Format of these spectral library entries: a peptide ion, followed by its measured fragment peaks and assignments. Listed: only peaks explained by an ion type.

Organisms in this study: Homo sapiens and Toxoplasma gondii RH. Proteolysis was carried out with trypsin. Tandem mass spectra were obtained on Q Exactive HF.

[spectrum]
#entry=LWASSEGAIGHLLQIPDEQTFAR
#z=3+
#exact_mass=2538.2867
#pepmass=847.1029
120.081 <1.41%> immonium F
159.092 <1.94%> immonium W
175.119 <1.03%> y1+
242.150 <1.09%> internal-LQ
272.176 <4.34%> a2+
300.172 <6.09%> b2+
308.172 <1.01%> internal-IGH
355.235 <1.25%> internal-LLQ
482.237 <1.45%> y8++
622.328 <2.10%> y5+
733.370 <3.41%> y6-H2O+
751.373 <15.83%> y6+
866.413 <2.64%> y7+
946.417 <3.75%> y8-NH3+
963.454 <100.00%> y8+
1076.540 <25.78%> y9+
1109.526 <5.71%> b11+
1120.564 <23.08%> y21++
1147.586 <5.16%> b21++
1204.601 <24.57%> y10+
1317.684 <47.53%> y11+
1430.758 <24.85%> y12+
1624.844 <25.49%> y14+
How sure: 99%